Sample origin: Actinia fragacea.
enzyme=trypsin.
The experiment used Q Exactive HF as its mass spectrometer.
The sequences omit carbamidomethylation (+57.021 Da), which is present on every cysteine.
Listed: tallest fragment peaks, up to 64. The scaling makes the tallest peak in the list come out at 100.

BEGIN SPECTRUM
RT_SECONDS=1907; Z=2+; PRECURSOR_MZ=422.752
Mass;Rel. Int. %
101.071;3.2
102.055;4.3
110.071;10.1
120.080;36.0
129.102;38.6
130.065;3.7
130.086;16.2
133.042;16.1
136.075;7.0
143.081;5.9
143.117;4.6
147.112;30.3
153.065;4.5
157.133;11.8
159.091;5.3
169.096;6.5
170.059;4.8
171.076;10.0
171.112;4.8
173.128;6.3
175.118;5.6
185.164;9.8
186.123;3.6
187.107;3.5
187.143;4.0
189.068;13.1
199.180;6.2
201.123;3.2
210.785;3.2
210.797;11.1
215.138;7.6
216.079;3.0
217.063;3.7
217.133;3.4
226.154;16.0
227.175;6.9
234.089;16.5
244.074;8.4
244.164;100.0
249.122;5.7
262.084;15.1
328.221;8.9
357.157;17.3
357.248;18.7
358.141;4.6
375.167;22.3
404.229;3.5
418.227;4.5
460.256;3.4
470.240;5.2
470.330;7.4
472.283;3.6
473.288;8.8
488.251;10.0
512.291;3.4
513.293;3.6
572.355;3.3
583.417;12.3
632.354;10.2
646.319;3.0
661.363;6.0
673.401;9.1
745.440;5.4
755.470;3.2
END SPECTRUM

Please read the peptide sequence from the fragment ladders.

A neutral mass of 843.489 Da follows from the precursor at m/z 422.752 with charge 2+.

Start at 19.018 (water plus a proton) and follow the y series from the C-terminus:
y1 147.112: +128.094 = K
y2 244.164: +97.052 = P
y3 357.248: +113.084 = L/I
y4 470.330: +113.082 = L/I
y5 583.417: +113.087 = L/I
Last y ion to MH+: 261.08 = a gap consistent with C(+57.02) + T, or M(+15.99) + N

Reading the b ions from the N-terminus, with a proton (1.007) as the start:
b2 262.084: +261.077 = a gap consistent with C(+57.02) + T, or M(+15.99) + N
b3 375.167: +113.083 = L/I
b4 488.251: +113.084 = L/I
Spacing between the final b ion and MH+ minus water: 338.24 = a gap, left open

That gives [261.077 Da]LLLPK; these steps do not settle the rest. Read L as L or I.

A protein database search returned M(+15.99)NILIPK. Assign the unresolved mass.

- M(+15.99)N: calculated 261.078, observed 261.077
Whole peptide: calculated 843.489 Da, measured 843.489.

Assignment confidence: confident
Interpreted peaks: y1-H2O (129.102); y1-NH3 (130.086); y1 (147.112); internal IL-CO (199.180); y2-H2O (226.154); internal IL (227.175); a2 (234.089); b2-H2O (244.074); y2 (244.164); b2 (262.084); b3-H2O (357.157); y3 (357.248); b3-NH3 (358.141); b3 (375.167); a4 (460.256); b4-H2O (470.240); y4 (470.330); b4 (488.251); y5 (583.417)